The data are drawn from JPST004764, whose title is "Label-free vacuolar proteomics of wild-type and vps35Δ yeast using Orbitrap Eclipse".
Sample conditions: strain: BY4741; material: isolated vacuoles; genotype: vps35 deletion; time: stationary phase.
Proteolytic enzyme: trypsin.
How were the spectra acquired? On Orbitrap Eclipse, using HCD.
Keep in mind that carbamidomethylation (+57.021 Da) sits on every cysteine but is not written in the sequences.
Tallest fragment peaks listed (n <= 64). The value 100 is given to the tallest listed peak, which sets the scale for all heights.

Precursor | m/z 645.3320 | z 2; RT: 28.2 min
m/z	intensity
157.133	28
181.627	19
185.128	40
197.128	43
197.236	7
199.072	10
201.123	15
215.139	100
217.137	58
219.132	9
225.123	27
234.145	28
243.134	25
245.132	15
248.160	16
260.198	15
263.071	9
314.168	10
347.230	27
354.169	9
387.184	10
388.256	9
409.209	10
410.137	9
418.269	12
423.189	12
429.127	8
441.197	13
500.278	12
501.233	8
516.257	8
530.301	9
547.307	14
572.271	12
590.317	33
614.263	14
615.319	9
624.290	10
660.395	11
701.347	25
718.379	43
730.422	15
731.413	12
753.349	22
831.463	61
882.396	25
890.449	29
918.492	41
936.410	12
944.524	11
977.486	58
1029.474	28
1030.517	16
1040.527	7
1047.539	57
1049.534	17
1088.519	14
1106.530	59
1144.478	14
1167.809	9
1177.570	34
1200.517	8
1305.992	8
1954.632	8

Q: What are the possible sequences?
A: EIESLQNEISK (confidence 0.99)

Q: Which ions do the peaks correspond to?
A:
| m/z | ion |
|---|---|
| 234.145 | y2 +SK |
| 347.230 | y3 +I |
| 590.317 | y5 +NE |
| 718.379 | y6 +Q |
| 831.463 | y7 +L |
| 918.492 | y8 +S |
| 1047.539 | y9 +E |
| 243.134 | b2 +EI |
| 701.347 | y6-NH3 |
| 1030.517 | y9-NH3 |
| 225.123 | b2-H2O |
| 354.169 | b3-H2O |
| 441.197 | b4-H2O |
| 215.139 | a2 |
Another precursor seems to contribute: LAESDDLEAVTK (2+, m/z 645.83): b2 185.128, y2 248.160, y4 418.269, y5 547.307, y6 660.395, y8 890.449, y9 977.486, y10 1106.530, y11 1177.570